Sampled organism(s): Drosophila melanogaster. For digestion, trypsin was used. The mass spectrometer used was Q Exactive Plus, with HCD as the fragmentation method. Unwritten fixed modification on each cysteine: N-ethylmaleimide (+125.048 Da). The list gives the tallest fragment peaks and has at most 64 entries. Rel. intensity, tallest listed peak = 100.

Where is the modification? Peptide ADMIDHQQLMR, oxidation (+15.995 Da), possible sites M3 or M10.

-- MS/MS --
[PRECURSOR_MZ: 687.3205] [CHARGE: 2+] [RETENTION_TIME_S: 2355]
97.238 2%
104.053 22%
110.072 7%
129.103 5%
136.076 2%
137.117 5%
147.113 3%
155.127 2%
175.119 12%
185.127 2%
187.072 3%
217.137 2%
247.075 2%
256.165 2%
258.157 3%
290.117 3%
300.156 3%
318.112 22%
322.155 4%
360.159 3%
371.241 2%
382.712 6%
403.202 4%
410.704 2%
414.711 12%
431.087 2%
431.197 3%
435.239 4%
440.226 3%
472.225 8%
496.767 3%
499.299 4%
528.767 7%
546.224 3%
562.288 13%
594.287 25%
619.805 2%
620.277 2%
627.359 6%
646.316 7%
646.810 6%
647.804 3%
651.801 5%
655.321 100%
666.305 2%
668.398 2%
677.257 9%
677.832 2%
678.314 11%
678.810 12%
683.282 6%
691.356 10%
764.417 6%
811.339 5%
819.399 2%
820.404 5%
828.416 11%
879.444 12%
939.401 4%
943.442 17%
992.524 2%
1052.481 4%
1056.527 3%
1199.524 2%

Placement on M10 fits b3 at 318.112, y6++ at 414.711 and y7 at 943.442; placement on M3 does not. M10 bears the modification, and the peptide is ADMIDHQQLM[+15.9949]R.

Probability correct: 99%
Fragment ions:
104.053 → imm(M)
110.072 → imm(H)
175.119 → y1
187.072 → b2
247.075 → int(DM)
258.157 → y2-CH4SO
290.117 → a3
318.112 → b3
322.155 → y2
360.159 → int(DMI)
371.241 → y3-CH4SO
382.712 → y6-CH4SO++
403.202 → a4
414.711 → y6++
431.197 → b4
435.239 → y3
440.226 → y7-CH4SO++
472.225 → y7++
496.767 → y8-CH4SO++
499.299 → y4-CH4SO
528.767 → y8++
546.224 → b5
562.288 → y9-CH4SO++
594.287 → y9++
619.805 → y10-CH4SO++
627.359 → y5-CH4SO
651.801 → y10++
655.321 → precursor-CH4SO++
678.314 → precursor-H2O++
678.810 → precursor-NH3++
683.282 → b6
691.356 → y5
764.417 → y6-CH4SO
811.339 → b7
828.416 → y6
879.444 → y7-CH4SO
939.401 → b8
943.442 → y7
992.524 → y8-CH4SO
1052.481 → b9
1056.527 → y8
1199.524 → b10